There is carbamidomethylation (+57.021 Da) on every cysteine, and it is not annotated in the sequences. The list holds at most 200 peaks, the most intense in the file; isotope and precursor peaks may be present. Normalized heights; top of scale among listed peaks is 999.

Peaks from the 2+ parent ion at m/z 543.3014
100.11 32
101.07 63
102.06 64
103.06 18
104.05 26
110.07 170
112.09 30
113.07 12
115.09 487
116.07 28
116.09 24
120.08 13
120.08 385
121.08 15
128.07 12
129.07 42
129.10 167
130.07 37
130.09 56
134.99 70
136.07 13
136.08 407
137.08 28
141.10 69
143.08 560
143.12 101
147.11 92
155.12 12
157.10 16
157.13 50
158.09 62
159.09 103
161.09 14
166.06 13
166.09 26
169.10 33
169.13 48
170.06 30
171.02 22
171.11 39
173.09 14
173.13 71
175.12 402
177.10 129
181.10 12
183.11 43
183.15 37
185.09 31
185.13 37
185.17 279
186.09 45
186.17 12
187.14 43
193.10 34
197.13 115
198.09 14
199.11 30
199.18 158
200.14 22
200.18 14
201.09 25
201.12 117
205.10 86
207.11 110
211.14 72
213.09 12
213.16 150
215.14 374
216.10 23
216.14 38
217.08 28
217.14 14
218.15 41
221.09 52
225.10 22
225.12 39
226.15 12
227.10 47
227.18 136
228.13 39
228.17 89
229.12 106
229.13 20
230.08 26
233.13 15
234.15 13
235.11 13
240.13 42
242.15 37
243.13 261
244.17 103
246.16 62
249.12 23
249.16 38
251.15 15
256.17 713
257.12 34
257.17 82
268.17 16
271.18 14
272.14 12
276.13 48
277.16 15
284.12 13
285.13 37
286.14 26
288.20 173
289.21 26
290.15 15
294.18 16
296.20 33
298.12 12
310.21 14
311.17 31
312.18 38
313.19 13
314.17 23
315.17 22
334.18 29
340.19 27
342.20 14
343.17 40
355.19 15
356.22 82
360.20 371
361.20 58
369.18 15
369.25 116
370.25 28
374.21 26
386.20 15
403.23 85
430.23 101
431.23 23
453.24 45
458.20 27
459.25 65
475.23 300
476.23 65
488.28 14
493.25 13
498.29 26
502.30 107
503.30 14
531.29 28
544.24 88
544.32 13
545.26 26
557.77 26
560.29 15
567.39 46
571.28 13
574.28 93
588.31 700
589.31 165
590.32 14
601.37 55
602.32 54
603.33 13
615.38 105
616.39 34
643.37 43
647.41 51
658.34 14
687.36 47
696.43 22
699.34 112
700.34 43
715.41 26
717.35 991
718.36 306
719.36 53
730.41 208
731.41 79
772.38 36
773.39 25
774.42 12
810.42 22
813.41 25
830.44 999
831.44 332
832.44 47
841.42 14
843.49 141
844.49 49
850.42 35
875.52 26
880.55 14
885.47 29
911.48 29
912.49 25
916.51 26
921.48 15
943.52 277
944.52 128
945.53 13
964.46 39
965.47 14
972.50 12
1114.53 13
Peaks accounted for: y1+ (175.12), y2+ (246.16), y3+ (360.20), y4+ (475.23), y5+ (588.31), y6+ (717.35), y7+ (830.44), y8+ (943.52), b1+ (143.08), b2+ (256.17), b3+ (369.25), b4+ (498.29), b8+ (911.48), y1-NH3+ (158.09), y2-NH3+ (229.13), y3-NH3+ (343.17), y4-NH3+ (458.20), y5-NH3+ (571.28), y6-H2O+ (699.34), y7-NH3+ (813.41), a1+ (115.09), a2+ (228.17), internal NA (186.09), internal IL-CO (199.18), internal ID-CO (201.12), internal LE-CO (215.14), internal LE-H2O (225.12), internal IL (227.18), internal ID (229.12), internal DN (230.08), internal LE (243.13), internal ILE (356.22), imm. E (102.06), imm. R-NH3 (112.09), a1+ iso1 (116.09), internal IL-CO iso1 (200.18), internal LE-CO iso1 (216.14), b2+ iso1 (257.17), y3+ iso1 (361.20), b3+ iso1 (370.25), y4+ iso1 (476.23), y5+ iso1 (589.31), y5+ iso2 (590.32), y6+ iso1 (718.36), y6+ iso2 (719.36), y7+ iso1 (831.44), y7+ iso2 (832.44), b8+ iso1 (912.49), y8+ iso1 (944.52), y8+ iso2 (945.53)
Call: [Carbamyl]-VILEIDNAR
Confidence: confident, 99%
Could also be: none close
PTMs: carbamylation on the N-terminus; Calculated monoisotopic mass: 1084.5877 Da; Bonds covered: 8 of 8; Precursor neutral mass: 1084.588 Da; Residues whose order the peaks leave open: none

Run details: The sample under study is from Homo sapiens. Sample conditions: material: bladder tissue; method: LC-MS/MS, Q Exactive HF. The proteins underwent trypsin digestion. MS2 fragmentation method: HCD.